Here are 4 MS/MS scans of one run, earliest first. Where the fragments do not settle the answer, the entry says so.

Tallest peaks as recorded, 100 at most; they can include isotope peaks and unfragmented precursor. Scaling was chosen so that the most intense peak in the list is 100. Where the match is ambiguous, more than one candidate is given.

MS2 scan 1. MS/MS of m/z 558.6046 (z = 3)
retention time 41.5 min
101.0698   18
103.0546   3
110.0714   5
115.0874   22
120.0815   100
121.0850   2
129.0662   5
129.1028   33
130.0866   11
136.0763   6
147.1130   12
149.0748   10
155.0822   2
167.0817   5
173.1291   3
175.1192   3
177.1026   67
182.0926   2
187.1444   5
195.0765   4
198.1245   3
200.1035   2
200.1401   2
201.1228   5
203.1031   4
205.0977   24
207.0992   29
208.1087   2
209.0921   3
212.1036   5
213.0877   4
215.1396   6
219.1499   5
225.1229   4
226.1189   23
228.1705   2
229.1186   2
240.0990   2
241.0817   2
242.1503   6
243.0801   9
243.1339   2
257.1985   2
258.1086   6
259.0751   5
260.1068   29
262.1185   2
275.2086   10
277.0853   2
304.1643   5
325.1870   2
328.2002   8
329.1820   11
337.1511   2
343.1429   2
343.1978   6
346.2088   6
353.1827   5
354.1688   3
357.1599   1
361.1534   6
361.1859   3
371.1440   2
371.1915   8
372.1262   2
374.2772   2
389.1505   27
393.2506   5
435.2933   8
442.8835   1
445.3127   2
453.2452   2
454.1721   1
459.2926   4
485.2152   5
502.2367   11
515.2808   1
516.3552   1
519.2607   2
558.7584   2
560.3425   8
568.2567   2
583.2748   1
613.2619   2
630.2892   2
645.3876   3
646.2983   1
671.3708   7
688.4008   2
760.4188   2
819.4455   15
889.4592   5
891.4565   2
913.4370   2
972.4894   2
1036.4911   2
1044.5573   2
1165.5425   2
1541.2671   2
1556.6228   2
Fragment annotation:
- y1 +K, 147.1130
- y2 +K, 275.2086
- y3 +V, 374.2772
- y4 +A, 445.3127
- y5 +A, 516.3552
- y6 +E, 645.3876
- y7 +D, 760.4188
- y8 +E, 889.4592
- y9 +M(+15.99), 1036.4911
- y10 +E, 1165.5425
- y10++, 583.2748
- b2 +GF, 205.0977
- b3 +G, 262.1185
- y1-H2O, 129.1028
- y1-NH3, 130.0866
- y2-H2O, 257.1985
- a2, 177.1026
- int AAV, 242.1503
- int GFV, 304.1643
- int EAAV, 371.1915
- imm(F), 120.0815
- imm(F) isotope, 121.0850
Rank 1: GFGFVEM(+15.99)EDEAAVKK selected as M+1, 99%
Elemental formula: C74H113N17O25S

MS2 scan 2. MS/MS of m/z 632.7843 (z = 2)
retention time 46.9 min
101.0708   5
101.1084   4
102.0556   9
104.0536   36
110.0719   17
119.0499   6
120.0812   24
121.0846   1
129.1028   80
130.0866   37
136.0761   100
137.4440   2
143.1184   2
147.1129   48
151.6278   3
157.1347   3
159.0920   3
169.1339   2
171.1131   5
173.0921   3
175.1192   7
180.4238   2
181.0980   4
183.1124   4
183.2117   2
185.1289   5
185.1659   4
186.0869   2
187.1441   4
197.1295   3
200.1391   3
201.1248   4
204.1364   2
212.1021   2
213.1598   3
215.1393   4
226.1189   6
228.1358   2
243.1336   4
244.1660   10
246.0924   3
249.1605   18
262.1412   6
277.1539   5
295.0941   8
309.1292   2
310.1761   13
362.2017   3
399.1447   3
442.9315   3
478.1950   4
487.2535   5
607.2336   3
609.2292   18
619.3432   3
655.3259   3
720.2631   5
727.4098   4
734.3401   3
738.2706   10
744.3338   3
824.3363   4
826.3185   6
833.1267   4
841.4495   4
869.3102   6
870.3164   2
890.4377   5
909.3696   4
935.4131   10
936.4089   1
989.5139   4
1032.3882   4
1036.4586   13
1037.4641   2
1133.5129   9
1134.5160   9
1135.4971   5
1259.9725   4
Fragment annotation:
- y1 +K, 147.1129
- y2 +Y, 310.1761
- y7, 935.4131
- y8 +T, 1036.4586
- y9 +P, 1133.5129
- b7, 824.3363
- y1-H2O, 129.1028
- y1-NH3, 130.0866
- int TI-CO, 187.1441
- int TI-H2O, 197.1295
- int TI, 215.1393
- imm(K), 101.1084
- imm(E), 102.0556
- imm(M), 104.0536
- imm(Y), 136.0761
- y7 isotope, 936.4089
- y8 isotope, 1037.4641
- y9 isotope, 1134.5160
Rank 1: MPTTIEEMYK, carrying a sodium ion in place of a proton (+21.982 Da) at an undetermined site, 90%

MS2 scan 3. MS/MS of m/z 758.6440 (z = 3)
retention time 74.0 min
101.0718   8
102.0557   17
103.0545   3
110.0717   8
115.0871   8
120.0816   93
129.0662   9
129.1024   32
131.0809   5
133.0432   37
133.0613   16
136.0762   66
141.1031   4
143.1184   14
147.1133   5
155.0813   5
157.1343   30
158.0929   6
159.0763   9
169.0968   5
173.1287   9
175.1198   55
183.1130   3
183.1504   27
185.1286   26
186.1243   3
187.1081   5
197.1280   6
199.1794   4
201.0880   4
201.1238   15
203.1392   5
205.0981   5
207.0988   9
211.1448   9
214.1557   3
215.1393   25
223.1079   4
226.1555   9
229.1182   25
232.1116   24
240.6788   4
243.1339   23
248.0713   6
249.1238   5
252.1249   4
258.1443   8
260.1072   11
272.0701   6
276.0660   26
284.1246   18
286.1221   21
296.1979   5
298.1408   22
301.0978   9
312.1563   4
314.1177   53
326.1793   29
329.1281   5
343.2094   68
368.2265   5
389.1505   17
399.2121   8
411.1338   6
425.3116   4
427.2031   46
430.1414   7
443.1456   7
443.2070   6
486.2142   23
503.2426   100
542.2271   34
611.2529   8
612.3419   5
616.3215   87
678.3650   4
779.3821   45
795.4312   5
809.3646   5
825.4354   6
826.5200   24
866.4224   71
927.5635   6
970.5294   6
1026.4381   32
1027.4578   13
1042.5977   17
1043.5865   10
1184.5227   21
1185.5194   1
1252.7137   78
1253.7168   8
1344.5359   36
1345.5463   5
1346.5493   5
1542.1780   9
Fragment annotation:
- y1 +R, 175.1198
- y3 +PA, 343.2094
- y4 +C(+57.02), 503.2426
- y4++, 252.1249
- y5 +I, 616.3215
- y6 +Y, 779.3821
- y7 +S, 866.4224
- y8 +C(+57.02), 1026.4381
- y10 +GT, 1184.5227
- y11 +C(+57.02), 1344.5359
- b3 +C(+39.99)GL, 314.1177
- b4 +L, 427.2031
- b5 +D, 542.2271
- y1-NH3, 158.0929
- y3-NH3, 326.1793
- y4-NH3, 486.2142
- a3, 286.1221
- int GT-CO, 131.0809
- int PA-CO, 141.1031
- int GT, 159.0763
- int PA, 169.0968
- int LD-CO, 201.1238
- int LD, 229.1182
- int C(+57.02)V-CO, 232.1116
- int C(+57.02)S, 248.0713
- int C(+57.02)V, 260.1072
- int DC(+57.02), 276.0660
- int C(+57.02)PA, 329.1281
- int LDC(+57.02), 389.1505
- int C(+57.02)SY, 411.1338
- imm(E), 102.0557
- imm(C(cam)), 133.0432
- imm(Y), 136.0762
- y10 isotope, 1185.5194
- y11 isotope, 1345.5463
- y11 2nd isotope, 1346.5493
Rank 1: C(+39.99)GLLDC(+57.02)VEC(+57.02)GTC(+57.02)SYIC(+57.02)PAR, 70%

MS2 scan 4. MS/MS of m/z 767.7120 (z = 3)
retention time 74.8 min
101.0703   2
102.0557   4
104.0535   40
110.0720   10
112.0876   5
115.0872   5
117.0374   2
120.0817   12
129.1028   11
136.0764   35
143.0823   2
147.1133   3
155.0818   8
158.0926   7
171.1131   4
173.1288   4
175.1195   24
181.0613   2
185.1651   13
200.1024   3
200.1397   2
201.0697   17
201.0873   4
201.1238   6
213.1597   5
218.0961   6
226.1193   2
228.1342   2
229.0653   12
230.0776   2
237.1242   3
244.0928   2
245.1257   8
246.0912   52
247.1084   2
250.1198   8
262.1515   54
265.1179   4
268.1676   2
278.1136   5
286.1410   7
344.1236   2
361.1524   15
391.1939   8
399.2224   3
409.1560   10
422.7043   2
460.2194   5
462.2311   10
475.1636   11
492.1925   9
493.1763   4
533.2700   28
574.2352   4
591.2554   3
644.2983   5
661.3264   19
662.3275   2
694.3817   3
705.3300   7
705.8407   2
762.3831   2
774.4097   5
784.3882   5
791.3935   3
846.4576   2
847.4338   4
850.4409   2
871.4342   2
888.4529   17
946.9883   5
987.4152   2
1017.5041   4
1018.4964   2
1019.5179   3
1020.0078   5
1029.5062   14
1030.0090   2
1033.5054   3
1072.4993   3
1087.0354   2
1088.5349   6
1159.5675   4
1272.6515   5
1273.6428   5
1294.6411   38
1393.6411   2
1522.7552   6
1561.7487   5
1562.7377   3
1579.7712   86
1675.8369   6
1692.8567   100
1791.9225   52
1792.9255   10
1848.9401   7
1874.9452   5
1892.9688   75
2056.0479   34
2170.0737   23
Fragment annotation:
- y1 +R, 175.1195
- y2 +S, 262.1515
- y3 +E, 391.1939
- y4 +A, 462.2311
- y5 +A, 533.2700
- y6 +Q, 661.3264
- y7 +L, 774.4097
- y8 +N, 888.4529
- y9 +E, 1017.5041
- y10 +A, 1088.5349
- y11 +A, 1159.5675
- y12 +I, 1272.6515
- y13++ +D(+21.98), 705.3300
- y14 +L, 1522.7552
- y15 +G, 1579.7712
- y16 +I, 1692.8567
- y17 +V, 1791.9225
- y18 +T, 1892.9688
- y18++, 946.9883
- y19 +Y, 2056.0479
- y20 +N, 2170.0737
- b2 +MN, 246.0912
- b3 +Y, 409.1560
- y1-NH3, 158.0926
- y2-NH3, 245.1257
- y6-NH3, 644.2983
- y8-NH3, 871.4342
- y15-H2O, 1561.7487
- y16-NH3, 1675.8369
- y18-H2O, 1874.9452
- y19-H2O++, 1019.5179
- y19-NH3++, 1020.0078
- b2-NH3, 229.0653
- b4-H2O, 492.1925
- b4-NH3, 493.1763
- b5-H2O, 591.2554
- a2, 218.0961
- int AA-CO, 115.0872
- int AA, 143.0823
- int IG, 171.1131
- int TV-CO, 173.1288
- int VI-CO, 185.1651
- int QA, 200.1024
- int NL-CO, 200.1397
- int AE, 201.0873
- int TV, 201.1238
- int VI, 213.1597
- int NL, 228.1342
- int YT-CO, 237.1242
- int EN, 244.0928
- int YT-H2O, 247.1084
- int NY-CO, 250.1198
- int YT, 265.1179
- int NY, 278.1136
- imm(Q), 101.0703
- imm(E), 102.0557
- imm(M), 104.0535
- imm(R-NH3), 112.0876
- imm(Y), 136.0764
- y6 isotope, 662.3275
- y17 isotope, 1792.9255
Rank 1: MNYTVIGLDIAAENLQAAESR plus a sodium ion in place of a proton (+21.982 Da), site not determined, 90%

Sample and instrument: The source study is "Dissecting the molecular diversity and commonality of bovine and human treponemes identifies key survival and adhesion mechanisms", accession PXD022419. Sample conditions: material: cell pellet. Proteins were subjected to digestion with trypsin. Instrument of acquisition: Q Exactive.